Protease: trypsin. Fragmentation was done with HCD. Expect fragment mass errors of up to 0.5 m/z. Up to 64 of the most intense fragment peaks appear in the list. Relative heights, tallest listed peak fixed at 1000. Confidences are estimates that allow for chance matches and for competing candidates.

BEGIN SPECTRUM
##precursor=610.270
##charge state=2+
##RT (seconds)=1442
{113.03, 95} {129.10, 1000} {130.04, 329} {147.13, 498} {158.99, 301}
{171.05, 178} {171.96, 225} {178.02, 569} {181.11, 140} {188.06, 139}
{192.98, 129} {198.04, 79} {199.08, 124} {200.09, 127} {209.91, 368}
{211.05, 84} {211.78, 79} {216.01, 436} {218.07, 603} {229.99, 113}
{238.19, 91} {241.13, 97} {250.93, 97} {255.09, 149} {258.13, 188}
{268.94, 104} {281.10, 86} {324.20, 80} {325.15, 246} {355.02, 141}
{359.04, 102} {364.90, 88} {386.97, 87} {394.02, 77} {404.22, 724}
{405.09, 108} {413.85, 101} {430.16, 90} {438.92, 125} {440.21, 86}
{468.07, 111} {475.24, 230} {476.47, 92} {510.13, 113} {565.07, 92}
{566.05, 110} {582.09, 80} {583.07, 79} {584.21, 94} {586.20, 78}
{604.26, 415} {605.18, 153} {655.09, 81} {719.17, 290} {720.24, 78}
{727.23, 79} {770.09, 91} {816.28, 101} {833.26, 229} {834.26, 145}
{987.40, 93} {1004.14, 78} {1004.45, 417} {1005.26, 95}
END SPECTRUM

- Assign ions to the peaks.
  y1 +K at 147.13, y2 +A at 218.07, y3 +W at 404.22, y4 +A at 475.24, y5 +E at 604.26, y6 +D at 719.17, y7 +N at 833.26, y9 +GN at 1004.45, b2 +TN at 216.01, b8 at 816.28, y1-H2O at 129.10, y2-H2O at 200.09, y5-H2O at 586.20, y9-NH3 at 987.40, b2-H2O at 198.04, b2-NH3 at 199.08, b3-H2O at 255.09, b7-H2O at 727.23, a2 at 188.06, a4 at 359.04, imm. W at 158.99, y3 M+1 at 405.09, y5 M+1 at 605.18, y6 M+1 at 720.24, y7 M+1 at 834.26, y9 M+1 at 1005.26

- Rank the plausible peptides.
  TNGNNDEAWAK (99%)

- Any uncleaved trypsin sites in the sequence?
  Missed sites: 0.

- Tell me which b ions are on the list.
  b2 and b8.